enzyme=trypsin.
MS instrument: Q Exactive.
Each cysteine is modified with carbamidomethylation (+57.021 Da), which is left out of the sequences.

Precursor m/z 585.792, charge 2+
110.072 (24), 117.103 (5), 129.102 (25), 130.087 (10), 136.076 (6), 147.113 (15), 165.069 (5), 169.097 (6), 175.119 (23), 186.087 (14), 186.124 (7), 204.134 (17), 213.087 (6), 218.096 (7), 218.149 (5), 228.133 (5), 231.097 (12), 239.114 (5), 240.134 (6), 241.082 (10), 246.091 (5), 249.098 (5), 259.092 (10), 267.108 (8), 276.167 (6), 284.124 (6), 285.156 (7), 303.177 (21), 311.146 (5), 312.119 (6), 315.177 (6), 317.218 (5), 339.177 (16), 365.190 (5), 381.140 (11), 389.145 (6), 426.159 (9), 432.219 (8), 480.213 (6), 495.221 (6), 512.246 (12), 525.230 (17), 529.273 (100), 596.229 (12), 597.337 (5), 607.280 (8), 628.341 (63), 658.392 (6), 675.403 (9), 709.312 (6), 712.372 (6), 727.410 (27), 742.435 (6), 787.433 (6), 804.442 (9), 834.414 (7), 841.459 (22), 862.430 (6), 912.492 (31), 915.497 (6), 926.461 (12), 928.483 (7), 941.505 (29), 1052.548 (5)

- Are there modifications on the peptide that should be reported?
  Negative.

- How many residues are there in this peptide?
  It contains 11 residues.

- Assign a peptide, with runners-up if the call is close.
  * EEANVVPEGAR	99%

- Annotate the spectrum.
  175.119  y_1 +R
303.177  y_3 +GA
432.219  y_4 +E
529.273  y_5 +P
628.341  y_6 +V
727.410  y_7 +V
841.459  y_8 +N
912.492  y_9 +A
259.092  b_2 +EE
512.246  y_5-NH3
241.082  b_2-H2O
312.119  b_3-H2O
426.159  b_4-H2O
525.230  b_5-H2O
231.097  a_2
186.087  int AN
284.124  int PEG
285.156  int ANV

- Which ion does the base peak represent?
  Identity of m/z 529.273: y_5 - the last 5 residues (PEGAR), charge 1+.